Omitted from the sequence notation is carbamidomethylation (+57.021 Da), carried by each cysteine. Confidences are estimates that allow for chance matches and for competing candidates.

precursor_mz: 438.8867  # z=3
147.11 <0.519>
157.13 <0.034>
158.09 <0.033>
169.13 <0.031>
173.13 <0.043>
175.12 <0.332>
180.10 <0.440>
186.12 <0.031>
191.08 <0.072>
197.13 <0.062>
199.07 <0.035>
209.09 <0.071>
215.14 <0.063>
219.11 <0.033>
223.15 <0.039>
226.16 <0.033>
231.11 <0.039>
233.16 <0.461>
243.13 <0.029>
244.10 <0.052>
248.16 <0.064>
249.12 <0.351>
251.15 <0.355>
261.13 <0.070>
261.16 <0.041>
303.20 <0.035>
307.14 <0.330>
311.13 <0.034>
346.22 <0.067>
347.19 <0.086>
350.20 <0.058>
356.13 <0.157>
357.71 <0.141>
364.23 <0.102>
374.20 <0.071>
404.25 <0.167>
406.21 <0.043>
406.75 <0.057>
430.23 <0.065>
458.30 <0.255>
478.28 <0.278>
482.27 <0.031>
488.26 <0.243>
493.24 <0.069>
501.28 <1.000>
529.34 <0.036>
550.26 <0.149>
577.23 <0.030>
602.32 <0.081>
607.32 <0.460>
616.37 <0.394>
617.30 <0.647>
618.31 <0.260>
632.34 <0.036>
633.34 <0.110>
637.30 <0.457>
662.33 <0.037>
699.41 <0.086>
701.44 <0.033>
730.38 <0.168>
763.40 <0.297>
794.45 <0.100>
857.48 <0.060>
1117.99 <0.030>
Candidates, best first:
* HLLNEASGSVCK	99%
Formula: C54H91N17O19S | Theoretical neutral mass: 1313.6398 Da | Cleavages seen: 10 of 11 | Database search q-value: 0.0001 | Protein: Vitellogenin-1 (vit-1, P55155) | Protein positions: 1302-1313 | Taxon: Caenorhabditis elegans | Neutral mass: 1313.638 Da | Stretches of unproven order: H1-L2
Explained peaks: 147.11 = y_1, 223.15 = a_2, 251.15 = b_2, 307.14 = y_2, 346.22 = b_3-H2O, 364.23 = b_3, 406.21 = y_3, 478.28 = b_4, 493.24 = y_4, 550.26 = y_5, 607.32 = b_5, 637.30 = y_6

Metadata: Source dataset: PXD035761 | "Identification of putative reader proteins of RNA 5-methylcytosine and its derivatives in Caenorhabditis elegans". This one is from Caenorhabditis elegans. Recorded for this sample: material: whole worm lysate, RNA bait pulldown; time: gravid adult; medium: NGM plates with E. coli HB101. Proteolysis was carried out with trypsin. Measured on Q Exactive. Processing: isotope clusters collapsed and converted to charge 1; other peaks left as measured.